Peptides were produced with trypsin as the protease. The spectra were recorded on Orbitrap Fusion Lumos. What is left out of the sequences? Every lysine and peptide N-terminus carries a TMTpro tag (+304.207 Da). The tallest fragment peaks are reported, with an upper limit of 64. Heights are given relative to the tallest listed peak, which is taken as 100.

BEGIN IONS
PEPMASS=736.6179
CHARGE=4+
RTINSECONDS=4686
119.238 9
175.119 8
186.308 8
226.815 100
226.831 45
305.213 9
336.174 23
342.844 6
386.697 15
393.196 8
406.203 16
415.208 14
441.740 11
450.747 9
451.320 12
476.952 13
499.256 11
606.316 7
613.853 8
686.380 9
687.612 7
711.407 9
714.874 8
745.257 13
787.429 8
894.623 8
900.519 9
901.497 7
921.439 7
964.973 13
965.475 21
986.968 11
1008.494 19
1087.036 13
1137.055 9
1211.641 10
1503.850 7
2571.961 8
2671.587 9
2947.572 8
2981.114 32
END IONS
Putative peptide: NHDTGVSPVFAGGVEYAITPEIATR with a calcium ion in place of two protons (+37.947 Da); the site is not settled
Certainty: 40%
Observed mass: 2942.442 Da
Explained peaks:
ion	m/z
y1	175.12
y6	686.38
y7	787.43
y8	900.52
y18++	964.97
y19++	1008.49
y22++	1137.06
b3++	336.17
b4++	386.70
b5++	415.21
b9	1211.64
b9++	606.32
b5-H2O++	406.20
b7-H2O++	499.26
cleaved tag	305.21
y18++ M+1	965.48